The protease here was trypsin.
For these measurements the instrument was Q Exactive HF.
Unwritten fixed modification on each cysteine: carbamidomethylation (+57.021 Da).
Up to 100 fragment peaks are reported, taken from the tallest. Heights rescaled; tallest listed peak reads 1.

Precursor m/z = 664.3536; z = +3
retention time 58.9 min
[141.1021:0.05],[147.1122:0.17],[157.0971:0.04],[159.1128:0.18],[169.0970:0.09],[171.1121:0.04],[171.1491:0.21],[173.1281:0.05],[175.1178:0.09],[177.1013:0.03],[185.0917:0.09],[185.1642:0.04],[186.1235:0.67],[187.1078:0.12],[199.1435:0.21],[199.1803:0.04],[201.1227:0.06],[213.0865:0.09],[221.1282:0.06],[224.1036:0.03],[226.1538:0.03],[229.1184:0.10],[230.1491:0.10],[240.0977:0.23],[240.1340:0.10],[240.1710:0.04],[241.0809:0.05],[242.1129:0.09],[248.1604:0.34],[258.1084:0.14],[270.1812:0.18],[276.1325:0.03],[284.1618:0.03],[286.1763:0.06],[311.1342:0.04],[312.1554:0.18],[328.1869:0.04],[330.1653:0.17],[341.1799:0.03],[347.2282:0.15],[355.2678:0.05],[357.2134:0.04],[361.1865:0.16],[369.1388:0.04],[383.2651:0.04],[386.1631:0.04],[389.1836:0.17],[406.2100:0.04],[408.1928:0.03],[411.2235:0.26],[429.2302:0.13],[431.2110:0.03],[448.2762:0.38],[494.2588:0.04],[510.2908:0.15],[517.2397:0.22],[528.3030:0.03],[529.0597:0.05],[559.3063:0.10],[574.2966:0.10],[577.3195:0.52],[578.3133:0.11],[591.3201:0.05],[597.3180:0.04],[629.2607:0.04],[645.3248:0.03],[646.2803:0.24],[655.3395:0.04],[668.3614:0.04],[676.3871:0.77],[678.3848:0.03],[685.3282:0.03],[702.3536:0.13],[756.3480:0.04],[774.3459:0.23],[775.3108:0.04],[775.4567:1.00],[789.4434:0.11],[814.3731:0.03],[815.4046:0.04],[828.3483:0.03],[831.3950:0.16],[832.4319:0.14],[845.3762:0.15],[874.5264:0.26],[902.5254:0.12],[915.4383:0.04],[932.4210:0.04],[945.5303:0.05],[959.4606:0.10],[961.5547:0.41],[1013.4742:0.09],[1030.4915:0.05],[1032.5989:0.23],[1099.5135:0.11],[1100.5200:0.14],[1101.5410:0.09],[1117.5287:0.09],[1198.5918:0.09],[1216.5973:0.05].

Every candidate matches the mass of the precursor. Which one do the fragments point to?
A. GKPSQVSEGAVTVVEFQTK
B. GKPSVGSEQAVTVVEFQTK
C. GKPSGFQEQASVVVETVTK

Result: C, GKPSGFQEQASVVVETVTK. A count of matched b and y ions gives 3 for A, 3 for B and 18 for C.

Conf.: confident
Fragment ions: y7 (775.4567); y6 (676.3871); b2 (186.1235); y5 (577.3195); y9 (961.5547); y4 (448.2762); y2 (248.1604); y8 (874.5264); int. PSGFQE (646.2803); y10 (1032.5989); int. QE-H2O (240.0977); int. PSGFQ (517.2397); int. VV-CO (171.1491); int. VV (199.1435); int. SV-CO (159.1128); int. VET-H2O (312.1554); y1 (147.1122); int. VET (330.1653); int. PSGF (389.1836); b8 (831.3950); y3 (347.2282); int. QE (258.1084); b11-H2O iso1 (1100.5200); b7 (702.3536); int. SV (187.1078); b11-H2O (1099.5135); y5-H2O (559.3063); b6 (574.2966); int. VE (229.1184); y2-H2O (230.1491); b9 (959.4606); b2-NH3 (169.0970); int. PS (185.0917); b10-NH3 (1013.4742); b12-H2O (1198.5918); int. PSG (242.1129); b11 (1117.5287); int. TV (201.1227); int. SVV (286.1763); b12 (1216.5973); b10 (1030.4915); int. TV-CO (173.1281); int. PS-CO (157.0971); int. ASVV (357.2134); int. VVE (328.1869); int. KP (226.1538); b8-NH3 (814.3731); b7-NH3 (685.3282); int. FQ (276.1325); int. PSG-H2O (224.1036); int. ETVT (431.2110)